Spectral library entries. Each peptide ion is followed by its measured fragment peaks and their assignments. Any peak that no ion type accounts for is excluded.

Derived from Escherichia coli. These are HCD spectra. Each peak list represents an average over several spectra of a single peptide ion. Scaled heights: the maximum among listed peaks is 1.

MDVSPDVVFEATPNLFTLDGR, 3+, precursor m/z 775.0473
* 175.120 -> 0.198 y1
* 232.142 -> 0.362 y2
* 247.077 -> 0.287 b2
* 286.142 -> 0.078 int(LDG)
* 312.158 -> 0.213 int(PDV)
* 325.190 -> 0.123 int(PNL)
* 346.145 -> 0.107 b3
* 411.230 -> 0.093 y7(2+)
* 433.178 -> 0.083 b4
* 460.254 -> 0.081 y4
* 516.782 -> 0.165 y9(2+)
* 561.303 -> 0.260 y5
* 708.374 -> 0.352 y6
* 744.324 -> 0.163 b7
* 821.458 -> 0.161 y7
* 822.450 -> 0.077 y7 isotope
* 843.398 -> 0.180 b8
* 1015.522 -> 0.117 y9-NH3
* 1032.555 -> 1.000 y9
* 1133.606 -> 0.189 y10
* 1204.642 -> 0.189 y11
* 1333.686 -> 0.091 y12
* 1480.749 -> 0.081 y13
Certainty: 0.99

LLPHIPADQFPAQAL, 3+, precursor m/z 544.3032
* 169.097 -> 0.457 int(PA)
* 185.128 -> 0.058 y2-H2O
* 199.180 -> 0.755 a2
* 203.139 -> 0.635 y2
* 207.124 -> 0.061 int(PH-CO)
* 217.134 -> 0.046 int(FP-CO)
* 227.175 -> 0.357 b2
* 235.119 -> 0.660 int(PH)
* 244.092 -> 0.068 int(DQ)
* 245.129 -> 0.084 int(FP)
* 251.150 -> 0.047 int(HI)
* 284.124 -> 0.055 int(PAD)
* 297.156 -> 1.000 int(PAQ)
* 313.188 -> 0.115 y3-H2O
* 316.165 -> 0.078 int(FPA)
* 331.197 -> 0.049 y3
* 368.193 -> 0.201 int(PAQA)
* 412.183 -> 0.097 int(PADQ)
* 433.293 -> 0.030 a4
* 461.288 -> 0.228 b4
* 482.262 -> 0.054 y5-NH3
* 493.277 -> 0.211 b9(2+)
* 499.288 -> 0.166 y5
* 516.293 -> 0.072 int(PHIPA)
* 546.377 -> 0.135 a5
* 566.811 -> 0.163 b10(2+)
* 574.373 -> 0.464 b5
* 631.319 -> 0.191 int(PHIPAD)
* 857.489 -> 0.128 b8
* 985.545 -> 0.456 b9
* 1104.624 -> 0.083 a10
* 1132.616 -> 0.534 b10
Certainty: 0.99

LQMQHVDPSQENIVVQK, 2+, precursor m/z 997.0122
* 147.113 -> 0.180 y1
* 242.150 -> 0.531 b2
* 257.161 -> 0.295 y2-H2O
* 258.145 -> 0.464 y2-NH3
* 275.172 -> 0.380 y2
* 352.162 -> 0.151 int(HVD)
* 374.241 -> 0.611 y3
* 473.309 -> 0.421 y4
* 610.315 -> 0.250 a5
* 638.308 -> 0.461 b5
* 647.299 -> 0.168 b11(2+)
* 704.321 -> 0.461 b12(2+)
* 709.382 -> 0.174 a6
* 737.380 -> 0.677 b6
* 760.864 -> 0.347 b13(2+)
* 852.405 -> 1.000 b7
* 1141.624 -> 0.934 y10
* 1256.650 -> 0.519 y11
* 1293.592 -> 0.206 b11
* 1355.720 -> 0.271 y12
* 1407.636 -> 0.212 b12
* 1492.770 -> 0.313 y13
* 1520.714 -> 0.248 b13
* 1619.788 -> 0.309 b14
* 1718.850 -> 0.229 b15
Certainty: 0.99

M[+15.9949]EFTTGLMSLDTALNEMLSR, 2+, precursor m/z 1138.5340
* 175.119 -> 0.462 y1
* 277.086 -> 0.299 b2
* 424.155 -> 0.281 b3
* 506.276 -> 0.203 y4
* 933.486 -> 0.136 y8
* 1034.524 -> 0.300 y9
* 1149.556 -> 0.309 y10
* 1262.645 -> 0.288 y11
* 1349.669 -> 0.531 y12
* 1463.697 -> 1.000 y13-NH3
* 1480.718 -> 0.553 y13
* 1481.700 -> 0.352 y13 isotope
* 1650.815 -> 0.302 y15
* 1751.865 -> 0.172 y16
Certainty: 0.99

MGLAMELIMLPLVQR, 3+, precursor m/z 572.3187
* 175.120 -> 0.125 y1
* 306.697 -> 0.238 y5(2+)
* 310.214 -> 0.077 int(PLV)
* 402.248 -> 0.118 y3
* 515.332 -> 0.099 y4
* 595.360 -> 0.057 y5-NH3
* 612.386 -> 1.000 y5
* 633.277 -> 0.081 b6
* 718.358 -> 0.128 a7
* 725.472 -> 0.161 y6
* 746.362 -> 0.187 b7
* 856.512 -> 0.241 y7
* 859.447 -> 0.118 b8
* 969.597 -> 0.047 y8
Certainty: 0.99